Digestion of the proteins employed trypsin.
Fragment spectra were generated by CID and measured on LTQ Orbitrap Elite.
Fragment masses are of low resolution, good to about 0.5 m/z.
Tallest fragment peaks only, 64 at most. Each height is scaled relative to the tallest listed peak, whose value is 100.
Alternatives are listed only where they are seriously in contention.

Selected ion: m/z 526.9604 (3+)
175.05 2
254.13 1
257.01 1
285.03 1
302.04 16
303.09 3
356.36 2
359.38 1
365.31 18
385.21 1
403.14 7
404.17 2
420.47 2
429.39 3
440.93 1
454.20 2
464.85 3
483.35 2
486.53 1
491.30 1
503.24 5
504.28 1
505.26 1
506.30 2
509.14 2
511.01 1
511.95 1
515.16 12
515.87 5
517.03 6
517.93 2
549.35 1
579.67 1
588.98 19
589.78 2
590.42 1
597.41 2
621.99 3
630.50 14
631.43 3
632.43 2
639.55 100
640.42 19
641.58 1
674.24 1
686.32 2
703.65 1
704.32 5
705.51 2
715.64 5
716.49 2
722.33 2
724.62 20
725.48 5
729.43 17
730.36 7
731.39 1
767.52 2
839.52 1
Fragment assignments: 503.24 (y4+), 729.43 (y6+), 365.31 (y6++), 429.39 (y7++), 464.85 (y8++), 515.16 (y9++), 588.98 (y10++), 639.55 (y11++), 724.62 (y12++), 302.04 (b2+), 403.14 (b3+), 722.33 (b6+), 704.32 (b6-H2O+), 630.50 (y11-H2O++ or b11-NH3++), 404.17 (b3+ 13C), 504.28 (y4+ 13C), 705.51 (b6-H2O+ 13C), 730.36 (y6+ 13C)
Best hit: MK[Acetyl]TFTAKPETVKR
Reliability: 0.98
PTMs: acetylation on K2
Molecular formula: C70H119N19O20S
Precursor error: -0.4 ppm
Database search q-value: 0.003
Order not shown by the fragments: P8-E9, T10-R13